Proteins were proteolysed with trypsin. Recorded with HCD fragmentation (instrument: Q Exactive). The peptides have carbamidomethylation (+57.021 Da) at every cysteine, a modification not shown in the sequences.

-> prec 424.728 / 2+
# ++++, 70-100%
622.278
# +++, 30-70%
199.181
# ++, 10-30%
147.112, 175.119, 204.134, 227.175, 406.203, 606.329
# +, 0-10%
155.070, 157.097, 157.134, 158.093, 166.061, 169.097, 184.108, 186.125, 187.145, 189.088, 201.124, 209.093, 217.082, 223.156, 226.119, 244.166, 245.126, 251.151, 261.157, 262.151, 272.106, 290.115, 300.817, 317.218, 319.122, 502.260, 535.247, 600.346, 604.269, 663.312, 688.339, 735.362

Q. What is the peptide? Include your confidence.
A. LISEGSSR (confidence 99%)

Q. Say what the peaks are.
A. 158.09 (y1-NH3), 175.12 (y1), 189.09 (int SE-CO), 199.18 (a2), 201.12 (int IS), 217.08 (int SE), 227.18 (b2), 245.13 (y2-NH3), 262.15 (y2), 406.20 (y4), 535.25 (y5), 604.27 (y6-H2O), 622.28 (y6), 735.36 (y7)

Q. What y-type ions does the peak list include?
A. y1, y2, y4, y5, y6 and y7.

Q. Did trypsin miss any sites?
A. No missed sites.

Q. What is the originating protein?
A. Cytochrome P450 4F1 (Cyp4f1, P33274), residues 181 to 188.

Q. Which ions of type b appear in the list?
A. b2.